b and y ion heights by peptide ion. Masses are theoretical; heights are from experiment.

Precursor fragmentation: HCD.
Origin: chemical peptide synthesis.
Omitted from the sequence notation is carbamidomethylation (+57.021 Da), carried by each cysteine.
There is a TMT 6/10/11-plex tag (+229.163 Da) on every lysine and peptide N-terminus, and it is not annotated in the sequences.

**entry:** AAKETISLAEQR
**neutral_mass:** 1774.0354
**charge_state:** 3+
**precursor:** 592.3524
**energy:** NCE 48
303.178 / 999 <y2>; 175.119 / 889 <y1>; 301.207 / 470 <b1>; 480.300 / 440 <b5++>; 429.776 / 310 <b4++>; 580.358 / 250 <b7++>; 372.244 / 230 <b2>; 536.842 / 220 <b6++>; 365.255 / 110 <b3++>; 503.257 / 90 <y4>
703.373 / 90 <y6>; 432.220 / 60 <y3>; 616.341 / 60 <y5>; 816.457 / 50 <y7>; 917.505 / 50 <y8>; 636.900 / 40 <b8++>; 959.593 / 30 <b5>; 1046.548 / 30 <y9>; 672.419 / 20 <b9++>; 858.545 / 20 <b4>
737.925 / 10 <y11++>; 1072.677 / 10 <b6>

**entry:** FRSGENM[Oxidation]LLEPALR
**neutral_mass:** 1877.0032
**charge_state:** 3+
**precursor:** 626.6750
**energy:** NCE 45
456.293 / 999 <y4>; 175.119 / 799 <y1>; 460.743 / 440 <b6++>; 698.420 / 230 <y6>; 403.722 / 210 <b5++>; 585.336 / 170 <y5>; 534.261 / 130 <b7++>; 920.479 / 120 <b6>; 811.504 / 110 <y7>; 267.173 / 80 <b2++>
377.239 / 80 <b1>; 288.203 / 70 <y2>; 359.240 / 70 <y3>; 806.436 / 70 <b5>; 590.803 / 50 <b8++>; 228.650 / 40 <y4++>; 339.200 / 30 <b4++>; 293.171 / 20 <y5++>; 310.690 / 20 <b3++>; 533.340 / 20 <b2>
536.795 / 20 <y9++>; 647.345 / 20 <b9++>; 677.393 / 20 <b4>; 1072.582 / 20 <y9>; 711.866 / 10 <b10++>

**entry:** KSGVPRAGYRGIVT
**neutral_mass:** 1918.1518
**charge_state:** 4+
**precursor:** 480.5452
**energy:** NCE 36
415.779 / 999 <b4++>; 361.906 / 768 <b6+++>; 120.066 / 589 <y1>; 567.682 / 563 <b12+++>; 366.244 / 333 <b3++>; 666.873 / 333 <y13++>; 836.462 / 307 <y8>; 529.988 / 205 <b11+++>; 765.425 / 205 <y7>; 219.134 / 179 <y2>
294.218 / 179 <b1++>; 458.947 / 128 <b9+++>; 708.404 / 128 <y6>; 623.357 / 102 <y12++>; 337.734 / 77 <b2++>; 404.592 / 51 <b8+++>

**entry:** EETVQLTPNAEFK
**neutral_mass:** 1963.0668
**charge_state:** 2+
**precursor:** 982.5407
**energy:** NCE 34
934.520 / 999 <y6>; 816.430 / 739 <b5>; 589.303 / 569 <b3>; 376.276 / 519 <y1>; 688.371 / 519 <b4>; 523.344 / 509 <y2>; 488.255 / 470 <b2>; 929.514 / 460 <b6>; 1030.562 / 460 <b7>; 359.213 / 350 <b1>
1035.567 / 320 <y7>; 1148.651 / 160 <y8>; 652.387 / 150 <y3>; 723.424 / 150 <y4>; 1276.710 / 90 <y9>; 837.467 / 50 <y5>; 1441.737 / 30 <b11>; 1312.695 / 20 <b10>; 1375.778 / 20 <y10>

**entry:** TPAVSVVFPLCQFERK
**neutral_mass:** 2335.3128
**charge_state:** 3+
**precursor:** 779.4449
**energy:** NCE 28
331.218 / 999 <b1>; 1003.558 / 729 <y15++>; 266.692 / 260 <y2++>; 376.276 / 160 <y1>; 727.395 / 160 <y9++>; 653.861 / 150 <y8++>; 869.979 / 150 <y12++>; 776.929 / 110 <y10++>; 598.376 / 80 <b4>; 784.477 / 80 <b6>
883.545 / 70 <b7>; 685.408 / 60 <b5>; 499.308 / 50 <b3>; 826.463 / 50 <y11++>; 1030.613 / 50 <b8>; 1306.714 / 50 <y8>; 981.029 / 40 <b15++>; 468.777 / 30 <y5++>; 919.513 / 30 <y13++>

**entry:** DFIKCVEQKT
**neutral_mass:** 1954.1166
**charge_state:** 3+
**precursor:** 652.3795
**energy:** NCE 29
675.878 / 999 <b7++>; 345.197 / 605 <b1>; 611.357 / 552 <b6++>; 561.823 / 421 <b5++>; 605.382 / 408 <y3>; 805.971 / 394 <y9++>; 481.807 / 368 <b4++>; 734.425 / 302 <y4>; 739.908 / 197 <b8++>; 477.323 / 184 <y2>
492.266 / 145 <b2>; 732.436 / 145 <y8++>; 993.524 / 118 <y6>; 833.493 / 105 <y5>; 120.066 / 26 <y1>